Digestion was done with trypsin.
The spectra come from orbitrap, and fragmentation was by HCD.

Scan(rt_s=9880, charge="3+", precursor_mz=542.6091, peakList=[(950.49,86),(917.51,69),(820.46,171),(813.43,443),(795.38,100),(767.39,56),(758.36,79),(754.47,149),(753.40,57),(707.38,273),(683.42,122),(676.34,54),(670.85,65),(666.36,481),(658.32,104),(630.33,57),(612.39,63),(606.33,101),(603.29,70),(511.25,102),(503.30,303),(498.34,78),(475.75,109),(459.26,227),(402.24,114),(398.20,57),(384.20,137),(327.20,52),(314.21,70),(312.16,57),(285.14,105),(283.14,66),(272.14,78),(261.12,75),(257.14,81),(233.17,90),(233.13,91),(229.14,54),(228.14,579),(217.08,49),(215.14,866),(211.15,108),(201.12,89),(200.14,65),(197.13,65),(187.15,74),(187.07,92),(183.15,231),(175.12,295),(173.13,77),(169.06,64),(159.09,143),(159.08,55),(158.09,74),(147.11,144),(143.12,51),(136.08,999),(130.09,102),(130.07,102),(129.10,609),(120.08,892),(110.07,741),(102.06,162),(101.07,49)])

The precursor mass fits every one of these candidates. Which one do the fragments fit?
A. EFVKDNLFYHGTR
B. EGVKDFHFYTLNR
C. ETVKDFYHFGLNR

Best fit: B
Count of matched b and y ions: 1 for A, 9 for B and 4 for C.

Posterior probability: 0.99
Marked peaks: 102.06 is a1, 110.07 is immonium H, 120.08 is immonium F, 136.08 is immonium Y, 158.09 is y1-NH3, 159.08 is a2, 169.06 is b2-H2O, 175.12 is y1, 187.07 is b2, 187.15 is TL-CO internal, 197.13 is TL-H2O internal, 200.14 is LN-CO internal, 215.14 is TL internal, 228.14 is LN internal, 257.14 is FH-CO internal, 272.14 is y2-NH3, 285.14 is FH internal, 398.20 is b7-H2O++, 475.75 is y7++, 503.30 is y4, 511.25 is b5-H2O, 658.32 is b6-H2O, 666.36 is y5, 670.85 is y10++, 676.34 is b6, 795.38 is b7-H2O, 813.43 is y6, 950.49 is y7